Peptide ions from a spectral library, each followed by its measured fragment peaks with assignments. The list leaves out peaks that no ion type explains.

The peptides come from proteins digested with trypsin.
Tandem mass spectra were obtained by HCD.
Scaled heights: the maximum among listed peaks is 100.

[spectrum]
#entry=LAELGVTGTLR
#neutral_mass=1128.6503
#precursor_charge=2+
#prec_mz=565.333
   ProductMz    intensity   annotation
======================================
     102.055           13       imm(E)
     129.102           20 internal GV-28
     143.118            5 internal LG-28
     157.098            7  internal GV
     157.134           36           a2
     158.092            4        y1-17
     171.113            5  internal LG
     173.129            7 internal VT-28
     175.119           20           y1
     185.129           51           b2
     197.129            7 internal TL-18
     201.087           10  internal AE
     201.124            6  internal VT
     215.139           11  internal TL
     225.124            4 internal EL-18
     243.134            4  internal EL
     258.145            4 internal GVT
     286.176            4           a3
     314.172           31           b3
     315.166            4 internal GVTG
     446.273           12           y4
     547.321           38           y5
     646.389           17           y6
     703.411          100           y7
     816.495           45           y8
     927.529            5        y9-18
     945.537           34           y9
    1016.575           18          y10
Confidence in the match: high

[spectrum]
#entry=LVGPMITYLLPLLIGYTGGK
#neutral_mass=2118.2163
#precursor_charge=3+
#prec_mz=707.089
   ProductMz    intensity   annotation
======================================
     104.053            7       imm(M)
     129.102           16        y1-18
     130.086            6        y1-17
     136.076           62       imm(Y)
     147.113           10           y1
     183.149           61 internal LP-28
     185.165           38           a2
     199.181           11 internal LL-28
     204.134            9           y2
     211.144           57  internal LP
     213.160           15           b2
     227.176            6  internal LL
     229.100            6  internal PM
     261.156           25           y3
     265.118            7  internal TY
     286.122            7 internal GPM
     324.228           31 internal LLP
     342.184            6 internal PMI
     362.203           33           y4
     378.203           10 internal ITY
     399.206           10 internal GPMI
     437.312            7 internal LLPL
     491.286            7 internal ITYL
     498.275            9           b5
     509.800           21        y10^2
     525.267           20           y5
     564.278            5        y6-18
     566.339            5        y11^2
     582.288          100           y6
     611.360            9           b6
     694.396           16        b7-18
     695.372           78           y7
     712.405            9           b7
     719.380            6 internal PMITYL
     808.456           75           y8
     847.479            6           a8
     857.459           12        b8-18
     875.469           31           b8
     921.541           24           y9
     970.543            7        b9-18
     988.554           24           b9
    1000.589            5       y10-18
    1018.593           91          y10
    1101.637           14          b10
    1131.677            6          y11
Confidence in the match: fairly high

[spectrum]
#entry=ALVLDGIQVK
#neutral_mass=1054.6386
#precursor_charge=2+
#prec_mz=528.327
   ProductMz    intensity   annotation
======================================
     101.071            5       imm(Q)
     129.102            7        y1-18
     130.086            4        y1-17
     143.118            4 internal GI-28
     147.113           10           y1
     157.134          100           a2
     171.113            2  internal GI
     185.129           86           b2
     185.165           25 internal LV-28
     200.139            3 internal QV-28
     213.160            9  internal LV
     228.135            3  internal QV
     229.119            2  internal LD
     242.150            3  internal IQ
     246.181           10           y2
     284.197           21           b3
     286.140           16 internal LDG
     299.171            8 internal GIQ
     328.186            2 internal VLD
     356.229           12        y3-18
     357.213           12        y3-17
     374.240           16           y3
     385.208            5 internal VLDG
     398.240            2 internal GIQV
     399.225            5 internal LDGI
     414.199           11 internal DGIQ
     470.297            3        y4-17
     487.325            4           y4
     544.346           31           y5
     641.363            2        y6-18
     659.373           50           y6
     754.447            2        y7-18
     772.456           67           y7
     871.526           39           y8
Confidence in the match: high

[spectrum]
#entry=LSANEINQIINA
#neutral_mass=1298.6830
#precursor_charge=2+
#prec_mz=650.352
   ProductMz    intensity   annotation
======================================
     101.071           18       imm(Q)
     173.129           12           a2
     183.113           17        b2-18
     186.088           21        y2-18
     187.072           83        y2-17
     201.123           14           b2
     204.098          100           y2
     226.082           13 internal NE-18
     228.134           35  internal IN
     243.109           35  internal NQ
     244.093           12  internal NE
     254.150            9        b3-18
     300.156            9        y3-17
     315.130           11 internal ANE
     317.182           16           y3
     339.167           14 internal NEI-18
     356.193           44 internal INQ
     357.177           18 internal NEI
     386.204           14           b4
     402.162           14 internal SANE
     469.274           10 internal INQI
     487.251            9           a5
     497.237           19        b5-18
     498.220           16        b5-17
     515.245           45           b5
     600.336            7           a6
     610.318           12        b6-18
     611.301           11        b6-17
     628.331           24           b6
     725.346           11        b7-17
     742.370           13           b7
     852.418           18        b8-18
     853.406           37        b8-17
     870.431           56           b8
     966.490            9        b9-17
     983.518           19           b9
Confidence in the match: high

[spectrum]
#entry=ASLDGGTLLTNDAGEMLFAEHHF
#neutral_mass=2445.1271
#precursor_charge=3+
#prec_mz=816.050
   ProductMz    intensity   annotation
======================================
     102.055           22       imm(E)
     104.053           28       imm(M)
     110.071          100       imm(H)
     120.081           58       imm(F)
     131.082           32           a2
     141.066           13        b2-18
     159.077           46           b2
     173.092           19 internal AE-28
     173.129           35 internal SL-28
     187.144           22 internal TL-28
     197.129           12 internal TL-18
     198.088           15 internal TN-18
     201.087           34  internal AE
     201.124           23  internal SL
     215.139           24  internal TL
     216.098           25  internal TN
     229.119           23  internal LD
     230.077           20  internal ND
     254.150           49        b3-18
     275.126           18  internal HH
     303.146           53           y2
     311.171           19 internal LTN-18
     313.115           32 internal TND-18
     329.183           17 internal LTN
     331.125           44 internal TND
     387.188           15           b4
     426.199           40        b5-18
     440.205           44           y3
     444.210           26           b5
     569.248           25           y4
     622.273           17        y5-18
     640.282           53           y5
     697.351           13        b8-18
     787.352           82           y6
     809.851           13        y14^2
     866.394           17        y15^2
     900.438           49           y7
    1031.478           51           y8
    1217.542           74          y10
    1288.577           37          y11
    1403.610           26          y12
    1517.649           27          y13
    1618.694           40          y14
    1731.771           13          y15
Confidence in the match: high